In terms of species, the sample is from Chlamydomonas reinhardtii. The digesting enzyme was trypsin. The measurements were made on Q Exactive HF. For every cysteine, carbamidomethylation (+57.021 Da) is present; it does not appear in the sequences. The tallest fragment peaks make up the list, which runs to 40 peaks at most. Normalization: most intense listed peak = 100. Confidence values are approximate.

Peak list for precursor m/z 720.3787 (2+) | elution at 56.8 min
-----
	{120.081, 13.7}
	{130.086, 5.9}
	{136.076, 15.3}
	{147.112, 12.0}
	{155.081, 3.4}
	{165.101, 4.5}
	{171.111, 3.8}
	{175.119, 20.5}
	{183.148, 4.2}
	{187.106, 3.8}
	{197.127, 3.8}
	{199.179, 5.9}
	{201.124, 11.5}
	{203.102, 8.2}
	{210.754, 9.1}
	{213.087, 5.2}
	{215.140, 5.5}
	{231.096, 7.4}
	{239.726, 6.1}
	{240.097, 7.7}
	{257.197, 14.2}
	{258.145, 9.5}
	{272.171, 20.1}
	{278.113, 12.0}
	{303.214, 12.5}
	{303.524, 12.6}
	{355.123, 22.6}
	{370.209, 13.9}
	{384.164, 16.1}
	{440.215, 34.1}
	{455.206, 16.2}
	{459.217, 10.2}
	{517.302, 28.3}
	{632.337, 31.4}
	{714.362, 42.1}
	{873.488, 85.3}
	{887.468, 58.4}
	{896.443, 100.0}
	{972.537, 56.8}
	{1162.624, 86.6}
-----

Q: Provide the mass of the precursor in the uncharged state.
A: By the relation M = (m/z − 1.00728) × 2, M is 1438.743 Da.

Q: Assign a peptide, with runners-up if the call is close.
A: (-17.03)-QQDIVAAVDVTAAR
Estimated confidence: firm, 99%
Other candidates: none close

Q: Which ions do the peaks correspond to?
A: 175.12 [y1]; 240.10 [b2]; 355.12 [b3]; 517.30 [y5]; 632.34 [y6]; 873.49 [y9]; 972.54 [y10]

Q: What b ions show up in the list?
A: b2 and b3.

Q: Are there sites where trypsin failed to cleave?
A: No, none.

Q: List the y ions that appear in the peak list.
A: y1, y5, y6, y9 and y10.

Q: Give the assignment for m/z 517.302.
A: m/z 517.302 corresponds to y5, i.e. the last 5 residues (VTAAR), charge 1+.